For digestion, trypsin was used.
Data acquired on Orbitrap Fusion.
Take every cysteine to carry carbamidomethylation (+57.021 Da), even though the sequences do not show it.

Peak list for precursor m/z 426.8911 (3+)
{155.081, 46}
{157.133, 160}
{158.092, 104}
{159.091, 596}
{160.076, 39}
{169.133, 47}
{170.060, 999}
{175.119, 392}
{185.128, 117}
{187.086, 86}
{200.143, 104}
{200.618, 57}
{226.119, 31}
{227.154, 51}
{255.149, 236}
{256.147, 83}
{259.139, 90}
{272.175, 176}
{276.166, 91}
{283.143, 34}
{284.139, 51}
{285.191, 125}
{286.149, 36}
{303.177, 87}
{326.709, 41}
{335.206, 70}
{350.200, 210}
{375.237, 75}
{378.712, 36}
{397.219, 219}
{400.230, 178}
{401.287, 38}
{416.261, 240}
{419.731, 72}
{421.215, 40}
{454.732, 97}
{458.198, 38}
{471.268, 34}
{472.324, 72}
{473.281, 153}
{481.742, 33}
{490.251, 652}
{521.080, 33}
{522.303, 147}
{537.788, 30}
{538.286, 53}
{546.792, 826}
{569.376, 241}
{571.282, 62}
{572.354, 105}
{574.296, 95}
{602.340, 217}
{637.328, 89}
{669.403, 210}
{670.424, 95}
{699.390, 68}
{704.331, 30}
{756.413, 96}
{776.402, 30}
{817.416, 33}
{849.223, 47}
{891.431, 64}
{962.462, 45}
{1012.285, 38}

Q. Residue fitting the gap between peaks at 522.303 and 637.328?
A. Gap 115.025: aspartate (D), residue mass 115.027.

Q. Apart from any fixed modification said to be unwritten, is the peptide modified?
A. None to report.

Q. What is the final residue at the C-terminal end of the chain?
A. Arginine (R).

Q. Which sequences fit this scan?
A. WLADRDFVTR, 0.99

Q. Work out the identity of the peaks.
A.
m/z 157.133: internal LA-CO
m/z 158.092: y1-NH3
m/z 159.091: imm(W)
m/z 175.119: y1
m/z 185.128: internal LA
m/z 259.139: y2-NH3
m/z 272.175: a2
m/z 276.166: y2
m/z 375.237: y3
m/z 397.219: y6(2+)
m/z 421.215: precursor-NH3(3+)
m/z 454.732: y7(2+)
m/z 458.198: internal ADRD
m/z 481.742: y8-NH3(2+)
m/z 490.251: y8(2+)
m/z 522.303: y4
m/z 537.788: y9-H2O(2+)
m/z 546.792: y9(2+)
m/z 637.328: y5
m/z 776.402: y6-NH3
m/z 891.431: y7-NH3
m/z 962.462: y8-NH3

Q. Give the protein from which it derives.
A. Pyrroline-5-carboxylate reductase (SPO0909, Q5LUZ3, Ruegeria pomeroyi), residues 40 to 49.